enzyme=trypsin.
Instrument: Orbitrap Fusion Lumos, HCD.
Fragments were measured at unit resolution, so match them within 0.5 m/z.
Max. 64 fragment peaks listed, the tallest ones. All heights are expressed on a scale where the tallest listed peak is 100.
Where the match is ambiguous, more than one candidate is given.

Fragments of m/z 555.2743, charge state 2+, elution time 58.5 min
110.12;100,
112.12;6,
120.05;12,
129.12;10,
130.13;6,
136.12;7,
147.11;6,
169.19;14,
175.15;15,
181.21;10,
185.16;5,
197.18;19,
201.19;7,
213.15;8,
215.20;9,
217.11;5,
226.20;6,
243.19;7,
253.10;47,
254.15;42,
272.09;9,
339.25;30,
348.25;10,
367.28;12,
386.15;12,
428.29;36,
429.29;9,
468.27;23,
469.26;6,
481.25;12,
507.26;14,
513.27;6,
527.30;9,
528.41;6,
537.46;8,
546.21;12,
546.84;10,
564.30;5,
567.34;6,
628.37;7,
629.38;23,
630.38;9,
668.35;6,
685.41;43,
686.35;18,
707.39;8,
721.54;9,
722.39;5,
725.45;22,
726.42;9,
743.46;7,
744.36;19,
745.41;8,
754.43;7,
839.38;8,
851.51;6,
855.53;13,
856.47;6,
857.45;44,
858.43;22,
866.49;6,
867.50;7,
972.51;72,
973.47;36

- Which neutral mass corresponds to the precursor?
  The expression (m/z − 1.00728) × 2 evaluates to 1108.534 Da.

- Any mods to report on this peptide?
  Yes, the peptide carries N-ethylmaleimide on C7.

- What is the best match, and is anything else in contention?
  HDLDLIC[Nethylmaleimide]R [secure, 99%]

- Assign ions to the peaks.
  {"y1": 175.15, "b2": 253.10, "b3-H2O": 348.25, "y2-NH3": 386.15, "b7 2+": 468.27, "b4": 481.25, "precursor-H2O 2+": 546.21, "y4": 629.38, "y4 iso1": 630.38, "b6": 707.39, "y5": 744.36, "y5 iso1": 745.41, "y6-H2O": 839.38, "y6": 857.45, "y6 iso1": 858.43, "y7": 972.51, "y7 iso1": 973.47}

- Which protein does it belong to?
  Serine/threonine-protein phosphatase PP1-alpha catalytic subunit (PPP1CA, P62136, Homo sapiens), residues 239 to 246; number of other genes with the same peptide: 4.

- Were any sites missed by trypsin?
  None were missed.